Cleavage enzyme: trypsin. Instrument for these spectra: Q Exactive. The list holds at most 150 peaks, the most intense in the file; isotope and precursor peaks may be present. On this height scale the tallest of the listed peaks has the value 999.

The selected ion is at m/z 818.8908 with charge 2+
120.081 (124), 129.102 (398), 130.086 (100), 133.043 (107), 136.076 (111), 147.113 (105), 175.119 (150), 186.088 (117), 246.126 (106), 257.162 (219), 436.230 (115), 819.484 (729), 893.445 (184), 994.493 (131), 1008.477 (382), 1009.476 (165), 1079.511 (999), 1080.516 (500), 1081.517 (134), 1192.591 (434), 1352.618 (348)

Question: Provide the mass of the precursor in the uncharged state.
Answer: That works out to 1635.767 Da: (m/z − 1.00728) × 2.

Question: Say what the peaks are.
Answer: 175.119 y1, 436.230 y4, 893.445 y8, 1008.477 y9, 1079.511 y10, 1192.591 y11, 1352.618 y12, 186.088 b3, 120.081 F immonium, 133.043 C(cam) immonium, 1009.476 y9 isotope, 1080.516 y10 isotope, 1081.517 y10 2nd isotope

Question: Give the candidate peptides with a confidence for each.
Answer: AGGVC[Carbamidomethyl]IADEVQTGFGR
How sure: confident, 99%
Also possible: none close

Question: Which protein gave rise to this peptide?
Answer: alanine--glyoxylate transaminase (LOC101247011, A0A3Q7G5T0), residues 280 to 295.

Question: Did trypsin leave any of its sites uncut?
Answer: No missed cleavages.